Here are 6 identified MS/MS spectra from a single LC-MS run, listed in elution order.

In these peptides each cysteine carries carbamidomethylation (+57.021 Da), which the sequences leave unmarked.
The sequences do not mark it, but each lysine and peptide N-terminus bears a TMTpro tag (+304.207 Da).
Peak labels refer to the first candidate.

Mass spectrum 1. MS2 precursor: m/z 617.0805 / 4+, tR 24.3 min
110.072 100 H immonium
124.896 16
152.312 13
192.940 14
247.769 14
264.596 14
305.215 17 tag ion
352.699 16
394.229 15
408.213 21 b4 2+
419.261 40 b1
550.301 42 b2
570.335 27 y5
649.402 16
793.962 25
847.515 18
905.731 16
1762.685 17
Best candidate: NMHQM[Oxidation]TDGLDKPGQIR [0.90]
Chemical formula: C91[13C]14H175N27[15N]4O32S2
Monoisotopic mass: 2464.2812 Da
Explained intensity: 56%
Observed mass: 2464.293 Da

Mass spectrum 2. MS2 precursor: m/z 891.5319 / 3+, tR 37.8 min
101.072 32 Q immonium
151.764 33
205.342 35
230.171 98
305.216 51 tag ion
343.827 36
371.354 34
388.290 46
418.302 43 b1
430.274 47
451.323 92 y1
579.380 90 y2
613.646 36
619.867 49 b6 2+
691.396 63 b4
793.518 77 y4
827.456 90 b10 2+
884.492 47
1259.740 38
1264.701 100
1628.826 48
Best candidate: ISADKDTQEGIITIQK [0.90]
Chemical formula: C99[13C]21H205N23[15N]6O37
Monoisotopic mass: 2671.5578 Da
Explained intensity: 50%
From protein: Cadherin-7 (Cdh7, Q8BM92)
Organism: Mus musculus
Observed mass: 2671.574 Da

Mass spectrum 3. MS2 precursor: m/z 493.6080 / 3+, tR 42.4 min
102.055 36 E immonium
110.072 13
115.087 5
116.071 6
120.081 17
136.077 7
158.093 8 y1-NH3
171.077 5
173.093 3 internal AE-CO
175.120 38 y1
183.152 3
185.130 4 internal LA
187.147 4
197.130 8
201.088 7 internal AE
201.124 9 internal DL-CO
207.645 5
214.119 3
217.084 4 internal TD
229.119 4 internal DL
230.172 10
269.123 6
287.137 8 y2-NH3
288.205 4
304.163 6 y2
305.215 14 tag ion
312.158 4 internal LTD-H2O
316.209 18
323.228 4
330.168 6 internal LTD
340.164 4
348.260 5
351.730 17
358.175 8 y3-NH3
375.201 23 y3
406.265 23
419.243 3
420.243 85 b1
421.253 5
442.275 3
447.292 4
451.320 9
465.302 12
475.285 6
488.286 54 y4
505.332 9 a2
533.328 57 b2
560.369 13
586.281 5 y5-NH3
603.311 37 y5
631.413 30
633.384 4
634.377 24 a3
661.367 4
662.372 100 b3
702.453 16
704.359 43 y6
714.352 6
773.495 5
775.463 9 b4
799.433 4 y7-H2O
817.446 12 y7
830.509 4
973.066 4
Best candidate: DLELTDLAER [0.99]
Chemical formula: C57[13C]7H108N14[15N]2O23
Monoisotopic mass: 1477.7949 Da
Explained intensity: 68%
From protein: Neurofascin (Nfasc, Q810U3)
Organism: Mus musculus
Observed mass: 1477.802 Da

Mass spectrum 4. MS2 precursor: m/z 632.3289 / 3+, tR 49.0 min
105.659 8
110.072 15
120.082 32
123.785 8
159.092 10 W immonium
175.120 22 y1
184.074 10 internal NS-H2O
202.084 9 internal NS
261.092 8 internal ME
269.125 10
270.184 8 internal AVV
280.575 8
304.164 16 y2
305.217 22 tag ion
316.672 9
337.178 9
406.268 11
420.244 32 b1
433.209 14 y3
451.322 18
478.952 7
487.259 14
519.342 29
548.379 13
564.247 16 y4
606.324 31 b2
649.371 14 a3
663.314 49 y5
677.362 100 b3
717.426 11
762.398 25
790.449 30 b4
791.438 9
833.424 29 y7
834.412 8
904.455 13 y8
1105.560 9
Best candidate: DWALNSAAVVMEER [0.99]
Chemical formula: C76[13C]7H132N20[15N]2O26S
Monoisotopic mass: 1893.9579 Da
Explained intensity: 63%
From protein: Centrosomal protein of 170 kDa (Cep170, Q6A065)
Organism: Mus musculus
Observed mass: 1893.965 Da

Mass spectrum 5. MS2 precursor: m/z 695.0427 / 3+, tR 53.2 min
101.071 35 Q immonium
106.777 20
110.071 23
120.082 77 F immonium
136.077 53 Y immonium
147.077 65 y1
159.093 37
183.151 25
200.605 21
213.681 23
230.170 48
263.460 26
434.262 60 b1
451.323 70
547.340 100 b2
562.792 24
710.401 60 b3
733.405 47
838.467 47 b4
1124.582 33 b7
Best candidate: EIYQTQGVFLDQPLQ [0.90]
Chemical formula: C89[13C]7H148N20[15N]2O29
Monoisotopic mass: 2082.0958 Da
Explained intensity: 59%
From protein: Triacylglycerol hydrolase DDHD2 (Ddhd2, Q80Y98)
Organism: Mus musculus
Observed mass: 2082.106 Da

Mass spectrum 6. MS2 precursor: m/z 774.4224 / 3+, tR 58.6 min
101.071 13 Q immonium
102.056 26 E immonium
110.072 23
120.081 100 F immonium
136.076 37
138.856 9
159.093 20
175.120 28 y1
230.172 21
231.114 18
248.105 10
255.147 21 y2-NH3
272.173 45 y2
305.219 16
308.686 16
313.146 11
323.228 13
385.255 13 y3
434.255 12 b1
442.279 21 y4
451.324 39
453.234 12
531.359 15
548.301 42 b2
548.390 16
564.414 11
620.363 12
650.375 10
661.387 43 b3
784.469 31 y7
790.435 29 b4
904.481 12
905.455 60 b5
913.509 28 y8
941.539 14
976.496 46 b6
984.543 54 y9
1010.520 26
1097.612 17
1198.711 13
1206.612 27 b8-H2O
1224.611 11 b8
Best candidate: ENLEDAFTIAETQLGIPR [0.99]
Chemical formula: C96[13C]7H166N24[15N]2O34
Monoisotopic mass: 2320.2235 Da
Explained intensity: 63%
From protein: Nesprin-1 (Syne1, Q6ZWR6)
Organism: Mus musculus
Observed mass: 2320.245 Da

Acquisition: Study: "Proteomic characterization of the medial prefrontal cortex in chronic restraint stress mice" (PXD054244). The material is from Mus musculus. Digestion was done with trypsin. Run on Orbitrap Fusion Lumos.